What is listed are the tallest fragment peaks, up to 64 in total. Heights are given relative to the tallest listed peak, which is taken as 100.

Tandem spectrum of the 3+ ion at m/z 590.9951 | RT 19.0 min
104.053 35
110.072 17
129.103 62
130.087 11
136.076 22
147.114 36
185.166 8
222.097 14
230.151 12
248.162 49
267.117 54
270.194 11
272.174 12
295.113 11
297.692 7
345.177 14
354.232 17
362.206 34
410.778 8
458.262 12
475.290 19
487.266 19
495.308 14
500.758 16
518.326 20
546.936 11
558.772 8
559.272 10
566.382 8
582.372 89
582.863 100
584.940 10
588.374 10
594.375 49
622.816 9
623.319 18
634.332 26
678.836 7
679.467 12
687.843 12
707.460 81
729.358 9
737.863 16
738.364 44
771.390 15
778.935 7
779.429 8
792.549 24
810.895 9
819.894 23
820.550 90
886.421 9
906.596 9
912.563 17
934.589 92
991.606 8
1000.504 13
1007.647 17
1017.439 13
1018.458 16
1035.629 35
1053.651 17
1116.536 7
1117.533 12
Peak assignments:
147.114  y1 +K
1000.504  y9
500.758  y9^2+
129.103  y1-18
130.087  y1-17
886.421  y8-17
Peptide: KSDLILTPAEVERDGK
Reliability: about even
Precursor neutral mass: 1769.963 Da
Apparently also in the isolation window: RLPQVLLNTK [z=2] - y2 248.162, b2 270.194, y3 362.206, y4 475.290, b4 495.308, y5 588.374, b5 594.375, b6 707.460, b8 934.589, b9 1035.629

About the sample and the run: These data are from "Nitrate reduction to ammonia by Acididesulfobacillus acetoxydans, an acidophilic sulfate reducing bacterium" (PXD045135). Sample: Acididesulfobacillus acetoxydans. Conditions of this sample: strain: DSM 29876; material: cells; medium: anoxic basal medium with glycerol and yeast extract; time: mid-exponential phase; treatment: nitrate as electron acceptor (20 mM nitrate). enzyme=trypsin. Setup: Orbitrap Exploris 480, HCD.